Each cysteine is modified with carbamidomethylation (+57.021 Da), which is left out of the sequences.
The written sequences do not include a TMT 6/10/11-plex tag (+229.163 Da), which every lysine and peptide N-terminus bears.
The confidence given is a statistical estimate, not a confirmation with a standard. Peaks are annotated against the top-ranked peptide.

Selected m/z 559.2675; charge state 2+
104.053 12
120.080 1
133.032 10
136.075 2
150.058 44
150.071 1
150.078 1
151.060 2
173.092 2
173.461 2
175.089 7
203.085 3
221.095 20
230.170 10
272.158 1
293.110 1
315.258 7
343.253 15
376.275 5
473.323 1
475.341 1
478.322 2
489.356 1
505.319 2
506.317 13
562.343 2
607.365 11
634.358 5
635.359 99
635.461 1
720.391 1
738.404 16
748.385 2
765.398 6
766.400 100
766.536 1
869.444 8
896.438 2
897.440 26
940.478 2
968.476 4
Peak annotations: Imm-M 104.053, Imm-Y 136.075, y1+ 150.058, y1+ isotope 151.060, y2-H2O+ 203.085, y2+ 221.095, intact tag 230.170, internal YE 293.110, a1+ 315.258, b1+ 343.253, a2+ 478.322, b2+ 506.317, a3+ 607.365, b3+ 635.359, a4+ 738.404, b4-H2O+ 748.385, b4+ 766.400, a5+ 869.444, b5+ 897.440, a6+ 940.478, b6+ 968.476
Candidate: IYEMMAM (99%)
Modifications: only the fixed ones; Chemical formula: C46[13C]4H81N8[15N]O13S3; Calculated monoisotopic mass: 1116.5221 Da; Matched intensity: 88%; Bonds covered: 6 of 6; Peptide ends: one end was not made by the enzyme; Residues whose order the peaks leave open: none

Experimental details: The sample is from Arabidopsis thaliana. Conditions of this sample: material: seedling. Proteins were subjected to digestion with trypsin. How were the spectra acquired? On Q Exactive, using HCD.